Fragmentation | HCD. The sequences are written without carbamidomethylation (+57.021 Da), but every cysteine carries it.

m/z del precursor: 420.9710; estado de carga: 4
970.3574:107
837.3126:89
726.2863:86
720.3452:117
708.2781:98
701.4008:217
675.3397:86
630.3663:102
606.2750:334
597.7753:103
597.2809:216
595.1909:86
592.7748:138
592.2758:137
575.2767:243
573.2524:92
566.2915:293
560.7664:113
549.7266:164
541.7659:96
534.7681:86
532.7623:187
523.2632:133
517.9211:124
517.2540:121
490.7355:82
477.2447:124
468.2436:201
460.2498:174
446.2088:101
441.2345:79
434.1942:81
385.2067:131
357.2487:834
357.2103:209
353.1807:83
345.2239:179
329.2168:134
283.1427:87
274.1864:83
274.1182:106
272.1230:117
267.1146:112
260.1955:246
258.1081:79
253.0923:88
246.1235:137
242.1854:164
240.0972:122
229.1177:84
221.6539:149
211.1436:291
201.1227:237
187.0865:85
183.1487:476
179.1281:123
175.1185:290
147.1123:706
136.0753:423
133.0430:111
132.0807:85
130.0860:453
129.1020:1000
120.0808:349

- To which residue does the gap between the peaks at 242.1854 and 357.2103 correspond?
  A difference of 115.0249 is observed; it matches aspartate (D), residue mass 115.0269.

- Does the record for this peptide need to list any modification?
  No, there is none to report.

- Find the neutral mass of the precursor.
  It is 1679.855 Da, since (m/z − 1.00728) × 4 gives that value.

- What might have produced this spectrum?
  LKDLEEDHACIPIK, probability 99%

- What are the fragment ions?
  129.1020 -> y1-H2O, 130.0860 -> y1-NH3, 133.0430 -> Imm-C(cam), 147.1123 -> y1, 179.1281 -> y3 2+, 183.1487 -> IP-CO internal, 201.1227 -> DL-CO internal, 211.1436 -> IP internal, 229.1177 -> DL internal, 242.1854 -> b2, 253.0923 -> DH internal, 260.1955 -> y2, 329.2168 -> a3, 357.2103 -> b3, 357.2487 -> y3, 468.2436 -> y8-H2O 2+, 477.2447 -> y8 2+, 490.7355 -> b8 2+, 517.2540 -> b9-H2O 2+, 523.2632 -> y13 3+, 532.7623 -> y9-H2O 2+, 541.7659 -> y9 2+, 597.2809 -> y10-H2O 2+, 597.7753 -> y10-NH3 2+, 606.2750 -> b10 2+, 630.3663 -> y5, 701.4008 -> y6, 720.3452 -> y12 2+

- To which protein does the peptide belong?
  Elongation factor 2 (EEF2, P13639), residues 558 to 571.

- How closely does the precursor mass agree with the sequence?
  Compared with the calculated m/z (420.9711), the error amounts to -0.2 ppm.

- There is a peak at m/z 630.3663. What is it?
  For m/z 630.3663, the assignment is y5: the last 5 residues (CIPIK), charge 1+.

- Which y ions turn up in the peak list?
  y1, y2, y3, y5, y6, y8, y9, y12 and y13.